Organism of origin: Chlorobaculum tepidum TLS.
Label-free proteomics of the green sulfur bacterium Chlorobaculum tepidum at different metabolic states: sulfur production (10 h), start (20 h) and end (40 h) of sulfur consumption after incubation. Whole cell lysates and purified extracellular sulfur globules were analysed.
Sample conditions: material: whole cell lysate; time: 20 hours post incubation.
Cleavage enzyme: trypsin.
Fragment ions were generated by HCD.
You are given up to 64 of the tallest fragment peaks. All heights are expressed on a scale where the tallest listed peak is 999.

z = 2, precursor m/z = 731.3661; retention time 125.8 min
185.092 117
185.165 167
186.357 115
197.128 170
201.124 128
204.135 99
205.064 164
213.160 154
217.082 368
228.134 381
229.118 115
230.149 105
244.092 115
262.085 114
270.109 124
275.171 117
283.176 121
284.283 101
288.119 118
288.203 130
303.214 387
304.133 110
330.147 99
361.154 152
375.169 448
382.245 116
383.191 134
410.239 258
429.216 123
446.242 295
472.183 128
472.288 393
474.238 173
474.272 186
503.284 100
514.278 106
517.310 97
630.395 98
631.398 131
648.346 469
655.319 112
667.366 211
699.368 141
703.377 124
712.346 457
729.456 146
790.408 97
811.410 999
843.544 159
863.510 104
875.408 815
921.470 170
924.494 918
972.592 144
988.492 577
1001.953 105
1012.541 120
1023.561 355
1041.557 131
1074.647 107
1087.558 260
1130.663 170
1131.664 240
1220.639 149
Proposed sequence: LGGM[Oxidation]VLYGIM[Oxidation]GYR
Confidence: 0.99
Calculated monoisotopic mass: 1460.7156 Da
Mass error: +1.4 ppm
Explained intensity: 51%
Bond coverage: 6 of 12
Residues the ladder does not order: L1-G3, I9-R13
Peak identities: 655.32 y5, 712.35 y6, 875.41 y7, 988.49 y8, 1087.56 y9, 228.13 b3, 375.17 b4, 474.24 b5, 648.35 y6-CH4SO, 811.41 y7-CH4SO, 924.49 y8-CH4SO, 1023.56 y9-CH4SO, 410.24 b5-CH4SO, 446.24 a5, 699.37 p-CH4SO²⁺, 262.09 int. GGM[Oxidation], 304.13 int. GM[Oxidation]V, 361.15 int. GGM[Oxidation]V